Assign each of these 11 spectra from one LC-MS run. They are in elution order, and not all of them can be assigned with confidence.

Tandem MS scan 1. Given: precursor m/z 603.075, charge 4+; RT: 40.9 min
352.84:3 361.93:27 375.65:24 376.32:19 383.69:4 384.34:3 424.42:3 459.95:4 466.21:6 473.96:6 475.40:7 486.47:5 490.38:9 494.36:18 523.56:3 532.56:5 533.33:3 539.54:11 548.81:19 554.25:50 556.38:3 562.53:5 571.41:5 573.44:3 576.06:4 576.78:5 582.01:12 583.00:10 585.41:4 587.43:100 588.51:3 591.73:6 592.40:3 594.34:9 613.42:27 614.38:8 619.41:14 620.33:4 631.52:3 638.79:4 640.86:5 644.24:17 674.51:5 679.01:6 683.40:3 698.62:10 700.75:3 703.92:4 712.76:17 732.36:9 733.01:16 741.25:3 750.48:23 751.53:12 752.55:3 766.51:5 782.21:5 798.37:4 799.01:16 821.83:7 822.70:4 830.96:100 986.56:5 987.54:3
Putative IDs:
  [TMT6plex]-APTGGHPVVQLHGYM[Oxidation]ENK[TMT6plex] - 0.99
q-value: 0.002
Order not fixed by the main ion series: A1-G4, P7-Q10, G13-Y14
Ion assignments: 376.32: y1 | 490.38: y2 | 548.81: b14+++ | 554.25: y12+++ | 556.38: b4 | 587.43: b10++ | 613.42: b5 | 614.38: b5 M+1 | 619.41: y3 | 620.33: y3 M+1 | 644.24: b11++ | 712.76: b12++ | 750.48: b6 | 751.53: b6 M+1 | 766.51: y4 | 986.56: y6 | 987.54: y6 M+1

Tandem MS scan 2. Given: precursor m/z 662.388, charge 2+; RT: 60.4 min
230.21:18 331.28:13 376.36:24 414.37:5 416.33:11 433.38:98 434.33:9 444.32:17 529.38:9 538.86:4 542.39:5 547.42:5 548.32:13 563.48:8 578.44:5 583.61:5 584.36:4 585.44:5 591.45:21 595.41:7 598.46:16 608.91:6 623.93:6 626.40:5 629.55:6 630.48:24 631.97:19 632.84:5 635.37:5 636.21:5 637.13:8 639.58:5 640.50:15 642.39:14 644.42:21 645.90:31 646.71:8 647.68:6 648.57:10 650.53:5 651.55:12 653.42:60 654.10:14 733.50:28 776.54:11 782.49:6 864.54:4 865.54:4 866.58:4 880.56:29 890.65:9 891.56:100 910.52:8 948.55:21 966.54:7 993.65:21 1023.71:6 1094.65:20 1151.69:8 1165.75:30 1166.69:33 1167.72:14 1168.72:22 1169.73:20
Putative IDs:
  [TMT6plex]-TLFGQN[Deamidated]GK[TMT6plex] - 0.99
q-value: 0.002
Order not fixed by the main ion series: none
Ion assignments: 331.28: b1 | 376.36: y1 | 416.33: a2 or y2-NH3 | 433.38: y2 | 434.33: y2 M+1 | 444.32: b2 | 548.32: y3 | 563.48: a3 | 591.45: b3 | 630.48: b4-H2O | 648.57: b4 | 653.42: p-H2O++ | 733.50: y5 | 776.54: b5 | 880.56: y6 | 891.56: b6 | 948.55: b7 | 993.65: y7

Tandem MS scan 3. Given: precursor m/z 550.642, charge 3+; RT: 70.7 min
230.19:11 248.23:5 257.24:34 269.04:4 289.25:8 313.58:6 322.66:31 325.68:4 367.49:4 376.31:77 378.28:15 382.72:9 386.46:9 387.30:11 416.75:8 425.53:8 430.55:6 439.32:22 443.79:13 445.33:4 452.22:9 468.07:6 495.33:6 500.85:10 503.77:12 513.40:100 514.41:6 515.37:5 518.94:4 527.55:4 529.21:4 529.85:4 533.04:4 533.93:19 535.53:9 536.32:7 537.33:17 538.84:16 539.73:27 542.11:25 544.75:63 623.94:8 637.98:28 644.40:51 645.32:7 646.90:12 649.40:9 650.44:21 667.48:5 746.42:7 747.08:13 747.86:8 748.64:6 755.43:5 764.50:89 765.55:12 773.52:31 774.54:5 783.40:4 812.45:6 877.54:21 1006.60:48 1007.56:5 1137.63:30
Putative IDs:
  [TMT6plex]-SYGLNIEMHK[TMT6plex] - 0.99
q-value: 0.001
Order not fixed by the main ion series: Y2-G3
Ion assignments: 257.24: y2++ | 289.25: a1 | 322.66: y3++ | 376.31: y1 | 382.72: b5++ | 387.30: y4++ | 439.32: b6++ | 443.79: y5++ | 452.22: a2 | 500.85: y6++ | 503.77: b7++ | 513.40: y2 | 514.41: y2 M+1 | 537.33: b3 | 544.75: p-H2O+++ | 637.98: b9++ | 644.40: y3 | 645.32: y3 M+1 | 650.44: b4 | 667.48: y9++ | 746.42: b5-H2O | 755.43: y4-H2O | 764.50: b5 | 765.55: b5 M+1 | 773.52: y4 | 774.54: y4 M+1 | 877.54: b6 | 1006.60: b7 | 1007.56: b7 M+1 | 1137.63: b8

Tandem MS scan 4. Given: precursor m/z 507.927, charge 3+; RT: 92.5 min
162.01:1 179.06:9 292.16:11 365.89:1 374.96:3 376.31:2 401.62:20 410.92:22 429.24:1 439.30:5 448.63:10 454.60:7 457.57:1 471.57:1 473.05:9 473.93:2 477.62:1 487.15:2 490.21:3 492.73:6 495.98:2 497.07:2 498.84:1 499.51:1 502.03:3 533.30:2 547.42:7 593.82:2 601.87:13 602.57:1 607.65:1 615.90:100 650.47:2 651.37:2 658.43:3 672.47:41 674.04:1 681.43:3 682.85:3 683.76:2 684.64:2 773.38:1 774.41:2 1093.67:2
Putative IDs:
  [TMT6plex]-VRPGFC[Carbamidomethyl]FHLC[Carbamidomethyl] - 0.60
Ion assignments: 179.06: y1 | 292.16: y2 | 410.92: b8+++ | 448.63: b9+++ | 502.03: p-H2O+++ | 547.42: b7++ | 615.90: b8++ | 672.47: b9++

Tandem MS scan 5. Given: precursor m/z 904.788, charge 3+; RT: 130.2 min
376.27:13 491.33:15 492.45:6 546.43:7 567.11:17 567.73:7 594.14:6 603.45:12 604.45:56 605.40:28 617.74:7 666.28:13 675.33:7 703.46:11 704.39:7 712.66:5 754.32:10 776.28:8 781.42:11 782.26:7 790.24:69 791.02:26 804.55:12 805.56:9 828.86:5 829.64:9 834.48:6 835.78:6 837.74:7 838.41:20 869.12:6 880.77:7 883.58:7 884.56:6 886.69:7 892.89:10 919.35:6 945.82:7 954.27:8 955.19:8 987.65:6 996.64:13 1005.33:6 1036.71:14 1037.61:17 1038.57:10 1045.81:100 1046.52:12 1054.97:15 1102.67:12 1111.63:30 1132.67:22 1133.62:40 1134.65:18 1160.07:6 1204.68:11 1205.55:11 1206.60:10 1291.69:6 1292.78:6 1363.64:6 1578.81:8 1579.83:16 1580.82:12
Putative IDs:
  [TMT6plex]-GSSWESNNLSADTPC[Carbamidomethyl]ATVLDK[TMT6plex] as its M+2 isotope - 0.85
  [TMT6plex]-GSSWESN[Deamidated]NLSADTPC[Carbamidomethyl]ATVLDK[TMT6plex] as its M+1 isotope - 0.05
  [TMT6plex]-GSSWESNN[Deamidated]LSADTPC[Carbamidomethyl]ATVLDK[TMT6plex] as its M+1 isotope - 0.05
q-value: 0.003
Order not fixed by the main ion series: G1-E5, S6-L9, A11-T13, C15-A16
Ion assignments, assuming the first: 376.27: y1 | 491.33: y2 | 492.45: y2 M+1 | 567.11: y8++ | 604.45: y3 | 605.40: y3 M+1 | 703.46: y4 | 754.32: y12++ | 776.28: b5 | 790.24: b13++ | 804.55: y5 | 829.64: b14-H2O++ | 838.41: b14++ | 1132.67: y8 | 1204.68: b9 | 1291.69: b10 | 1292.78: b10 M+1 | 1578.81: b13

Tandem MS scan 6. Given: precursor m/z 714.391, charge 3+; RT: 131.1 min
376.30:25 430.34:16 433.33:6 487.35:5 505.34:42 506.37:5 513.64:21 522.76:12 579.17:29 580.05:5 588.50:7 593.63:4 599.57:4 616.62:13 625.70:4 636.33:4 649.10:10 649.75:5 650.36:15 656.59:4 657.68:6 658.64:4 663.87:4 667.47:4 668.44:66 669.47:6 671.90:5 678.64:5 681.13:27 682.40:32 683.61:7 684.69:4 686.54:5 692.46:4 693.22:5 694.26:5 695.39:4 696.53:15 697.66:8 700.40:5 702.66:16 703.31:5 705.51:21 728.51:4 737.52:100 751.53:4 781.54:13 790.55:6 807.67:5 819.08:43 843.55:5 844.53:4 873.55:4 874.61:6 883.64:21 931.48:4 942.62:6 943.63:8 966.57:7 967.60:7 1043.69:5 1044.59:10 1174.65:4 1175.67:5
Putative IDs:
  [TMT6plex]-TVPQ[Deamidated]SSLTMGQLYEK[TMT6plex] - 0.85
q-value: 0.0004
Order not fixed by the main ion series: T1-V2, P3-L7, G10-Q11
Ion assignments: 376.30: y1 | 430.34: b2 | 487.35: y2-H2O | 505.34: y2 | 506.37: y2 M+1 | 522.76: b8++ | 650.36: y3-H2O | 668.44: y3 | 669.47: y3 M+1 | 681.13: b11++ | 737.52: b12++ | 781.54: y4 | 819.08: b13++ | 883.64: b14++ | 943.63: b7 | 966.57: y6 | 1044.59: b8 | 1175.67: b9

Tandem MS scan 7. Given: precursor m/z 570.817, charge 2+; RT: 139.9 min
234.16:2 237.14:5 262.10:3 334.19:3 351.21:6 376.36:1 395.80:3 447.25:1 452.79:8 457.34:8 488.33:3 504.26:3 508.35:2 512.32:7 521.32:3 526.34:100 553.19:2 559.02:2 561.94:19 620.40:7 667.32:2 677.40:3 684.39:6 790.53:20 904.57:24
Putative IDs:
  [TMT6plex]-QVYGLNFA - 0.99
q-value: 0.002
Order not fixed by the main ion series: Q1-V2, F7-A8
Ion assignments: 237.14: y2 | 334.19: y3-NH3 | 351.21: y3 | 447.25: y4-NH3 | 457.34: b2 | 504.26: y5-NH3 | 521.32: y5 | 561.94: p-H2O++ | 620.40: b3 | 667.32: y6-NH3 | 677.40: b4 | 684.39: y6 | 790.53: b5 | 904.57: b6

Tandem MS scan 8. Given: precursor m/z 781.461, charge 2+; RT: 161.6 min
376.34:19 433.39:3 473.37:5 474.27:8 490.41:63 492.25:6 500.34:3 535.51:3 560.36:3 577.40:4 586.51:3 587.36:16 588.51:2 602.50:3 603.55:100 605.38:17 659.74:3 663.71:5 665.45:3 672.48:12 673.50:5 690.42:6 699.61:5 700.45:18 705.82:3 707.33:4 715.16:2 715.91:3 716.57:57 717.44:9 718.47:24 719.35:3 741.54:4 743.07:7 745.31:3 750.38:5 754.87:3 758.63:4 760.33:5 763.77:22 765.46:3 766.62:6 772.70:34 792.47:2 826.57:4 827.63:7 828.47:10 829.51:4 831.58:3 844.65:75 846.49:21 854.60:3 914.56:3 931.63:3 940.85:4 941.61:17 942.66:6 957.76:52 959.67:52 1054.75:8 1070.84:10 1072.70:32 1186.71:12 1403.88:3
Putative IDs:
  FATGDIIQIINK[TMT6plex] - 0.99
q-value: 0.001
Order not fixed by the main ion series: F1-A2, T3-D5
Ion assignments: 376.34: y1 | 473.37: y2-NH3 | 474.27: b5-H2O | 490.41: y2 | 492.25: b5 | 577.40: a6 | 586.51: y3-NH3 | 587.36: b6-H2O | 588.51: b6-H2O M+1 | 603.55: y3 | 605.38: b6 | 672.48: y10++ | 700.45: b7-H2O | 716.57: y4 | 717.44: y4 M+1 | 718.47: b7 | 719.35: b7 M+1 | 772.70: p-H2O++ | 826.57: y5-H2O | 827.63: y5-NH3 | 828.47: b8-H2O | 844.65: y5 | 846.49: b8 | 931.63: a9 | 941.61: b9-H2O | 957.76: y6 | 959.67: b9 | 1054.75: b10-H2O | 1070.84: y7 | 1072.70: b10 | 1186.71: b11

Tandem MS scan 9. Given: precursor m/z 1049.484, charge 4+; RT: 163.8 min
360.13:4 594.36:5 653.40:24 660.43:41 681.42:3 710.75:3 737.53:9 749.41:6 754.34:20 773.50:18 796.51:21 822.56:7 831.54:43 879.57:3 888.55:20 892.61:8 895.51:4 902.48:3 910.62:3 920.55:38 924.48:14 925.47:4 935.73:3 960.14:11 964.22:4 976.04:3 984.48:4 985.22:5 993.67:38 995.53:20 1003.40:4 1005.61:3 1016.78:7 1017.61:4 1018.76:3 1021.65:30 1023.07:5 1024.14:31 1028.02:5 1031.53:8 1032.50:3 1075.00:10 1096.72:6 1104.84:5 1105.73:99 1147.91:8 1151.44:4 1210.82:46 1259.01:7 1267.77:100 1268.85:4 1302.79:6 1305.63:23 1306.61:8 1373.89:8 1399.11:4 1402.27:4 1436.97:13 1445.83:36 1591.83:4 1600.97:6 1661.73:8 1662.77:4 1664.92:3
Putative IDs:
  [TMT6plex]-GLAPLHWADDDGNPTEQYPLNPN[Deamidated]GSPGGVAGIC[Carbamidomethyl]SC[Carbamidomethyl]DGR - 0.95
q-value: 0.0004
Order not fixed by the main ion series: G1-L5, H6-N13, P14-T15, P19-L20, P22-N23, P26-G27, G28-V29, S34-R38
Ion assignments: 594.36: y5 | 653.40: b10++ or y13++ | 681.42: b5 | 754.34: y6 | 796.51: b13++ | 831.54: y17++ | 888.55: y18++ | 895.51: b15++ | 924.48: y8 | 925.47: y8 M+1 | 960.14: b16++ | 984.48: y20-H2O++ | 993.67: y20++ | 995.53: y9 | 1024.14: b17++ | 1075.00: y21++ | 1105.73: b18++ | 1151.44: y11 | 1210.82: b20++ | 1267.77: b21++ | 1302.79: y25++ | 1305.63: y13 | 1306.61: y13 M+1 | 1373.89: b23++ | 1402.27: b24++ | 1436.97: b25-H2O++ or y28-H2O++ | 1445.83: y28++ or b25++ | 1591.83: b13 | 1600.97: b29++ | 1661.73: y17 | 1662.77: y17 M+1 | 1664.92: b31++

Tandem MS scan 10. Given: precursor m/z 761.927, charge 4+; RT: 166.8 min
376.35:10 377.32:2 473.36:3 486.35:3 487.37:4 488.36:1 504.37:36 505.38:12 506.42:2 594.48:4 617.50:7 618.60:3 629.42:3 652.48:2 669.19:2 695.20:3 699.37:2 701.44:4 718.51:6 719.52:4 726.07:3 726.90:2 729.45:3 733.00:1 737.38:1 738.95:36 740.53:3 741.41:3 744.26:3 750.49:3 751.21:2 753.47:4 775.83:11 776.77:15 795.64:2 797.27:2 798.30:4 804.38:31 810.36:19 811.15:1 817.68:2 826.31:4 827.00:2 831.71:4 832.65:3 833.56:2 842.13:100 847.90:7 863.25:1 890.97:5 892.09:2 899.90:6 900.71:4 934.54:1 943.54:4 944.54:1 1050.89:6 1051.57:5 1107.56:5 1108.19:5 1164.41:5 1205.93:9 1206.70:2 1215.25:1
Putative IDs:
  [TMT6plex]-EQ[Deamidated]LQHLETQNVTFSSQILTLQK[TMT6plex] - 0.65
  [TMT6plex]-EQLQ[Deamidated]HLETQNVTFSSQILTLQK[TMT6plex] - 0.20
Ion assignments, assuming the first: 376.35: y1 | 377.32: y1 M+1 | 486.35: y2-H2O | 487.37: y2-NH3 | 504.37: y2 | 505.38: y2 M+1 | 617.50: y3 | 618.60: y3 M+1 | 718.51: y4 | 719.52: y4 M+1 | 729.45: b4 | 738.95: y11-H2O++ | 775.83: b11++ | 831.71: y5 | 832.65: y5 M+1 | 943.54: b14++ | 1107.56: b17++ | 1205.93: b19-H2O++

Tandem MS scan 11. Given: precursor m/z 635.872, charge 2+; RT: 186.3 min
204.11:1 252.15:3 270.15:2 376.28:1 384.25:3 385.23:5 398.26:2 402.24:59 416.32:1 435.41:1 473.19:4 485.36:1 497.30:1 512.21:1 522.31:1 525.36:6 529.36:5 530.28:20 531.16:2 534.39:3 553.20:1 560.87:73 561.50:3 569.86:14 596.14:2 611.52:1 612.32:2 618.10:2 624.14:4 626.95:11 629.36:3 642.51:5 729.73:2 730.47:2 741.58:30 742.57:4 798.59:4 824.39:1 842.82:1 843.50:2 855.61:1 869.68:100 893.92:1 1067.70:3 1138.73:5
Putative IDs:
  [TMT6plex]-WLLVGAPTAN - 0.99
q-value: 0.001
Order not fixed by the main ion series: W1-L2, P7-T8
Ion assignments: 204.11: y2 | 384.25: y4-H2O | 385.23: y4-NH3 | 402.24: y4 | 473.19: y5 | 529.36: b2 | 530.28: y6 | 531.16: y6 M+1 | 626.95: p-H2O++ | 629.36: y7 | 642.51: b3 | 741.58: b4 | 798.59: b5 | 869.68: b6 | 1067.70: b8 | 1138.73: b9

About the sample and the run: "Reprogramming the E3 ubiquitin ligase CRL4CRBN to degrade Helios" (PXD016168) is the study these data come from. Derived from Homo sapiens. Conditions of this sample: run type: fraction series; strain: Jurkat; material: cells; health: T-cell acute lymphoblastic leukemia cell line; time: 4 hours; tmt channels: vehicle (DMSO) x3, ALV1 1 µM, ALV2 1 µM; fraction: 11. Digested with trypsin. Instrument: Orbitrap Fusion Lumos (fragmentation by CID). Low-resolution MS/MS; allow 0.5 m/z on fragment masses.